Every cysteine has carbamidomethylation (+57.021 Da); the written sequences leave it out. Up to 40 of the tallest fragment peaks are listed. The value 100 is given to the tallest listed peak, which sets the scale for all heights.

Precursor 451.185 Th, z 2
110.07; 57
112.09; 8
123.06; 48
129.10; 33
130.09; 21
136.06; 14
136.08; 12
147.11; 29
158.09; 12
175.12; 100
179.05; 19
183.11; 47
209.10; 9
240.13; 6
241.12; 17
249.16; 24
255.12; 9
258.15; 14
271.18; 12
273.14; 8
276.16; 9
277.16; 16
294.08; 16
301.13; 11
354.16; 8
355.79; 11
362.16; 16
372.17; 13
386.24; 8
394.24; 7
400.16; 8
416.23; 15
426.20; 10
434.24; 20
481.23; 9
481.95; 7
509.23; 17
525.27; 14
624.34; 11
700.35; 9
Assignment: HYAHVDC (95%)
Formula: C38H52N12O12S
Share of listed intensity explained: 27%
Bonds covered: 5 of 6
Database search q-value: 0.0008
Organism: Dehalobacter restrictus
Measured neutral mass: 900.355 Da
Residues the ladder does not order: H1-Y2
Fragment assignments:
Imm-H	110.07
Imm-Y	136.08
y(1)	179.05
b(4)(2+)	255.12
a(2)	273.14
y(2)	294.08
b(2)	301.13
b(3)-H2O	354.16
b(6)(2+)	362.16
b(3)	372.17
a(4)	481.23
b(4)	509.23

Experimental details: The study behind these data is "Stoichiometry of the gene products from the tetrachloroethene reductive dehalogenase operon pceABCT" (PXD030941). The sample derives from Dehalobacter restrictus. Proteins were proteolysed with trypsin. Run on Orbitrap Exploris 480, fragmented with HCD.